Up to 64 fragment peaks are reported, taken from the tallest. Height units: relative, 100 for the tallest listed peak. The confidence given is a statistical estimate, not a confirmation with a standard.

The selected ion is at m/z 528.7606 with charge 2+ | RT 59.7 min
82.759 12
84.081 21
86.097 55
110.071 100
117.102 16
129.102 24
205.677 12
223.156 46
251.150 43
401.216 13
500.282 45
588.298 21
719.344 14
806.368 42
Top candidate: HLSPSQMEK 0.90
Modified residues: none
Formula: C44H73N13O15S
Theoretical neutral mass: 1055.5070 Da
Error: -0.3 ppm
Matched intensity: 74%
Cleavages seen: 2 of 8
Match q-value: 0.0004
Protein: Bifunctional glyoxylate cycle protein (icl-1, Q10663)
Residues: 326-334
Organism: Caenorhabditis elegans
Order taken from the database: H1-L2, P4-K9
Ions assigned: 84.081: imm K-NH3; 86.097: imm L/I; 110.071: imm H; 129.102: y1-H2O; 223.156: a2; 251.150: b2; 719.344: y6; 806.368: y7

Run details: The sample originates from Caenorhabditis elegans. Conditions of this sample: material: whole animals, neuronal proteins labelled by TurboID; genotype: pkc-1(nj3) loss of function; pan-neuronal TurboID; time: young adult; extract: streptavidin-enriched proteins, total peptides. Digested with trypsin. The mass spectrometer used was Q Exactive HF, with HCD as the fragmentation method.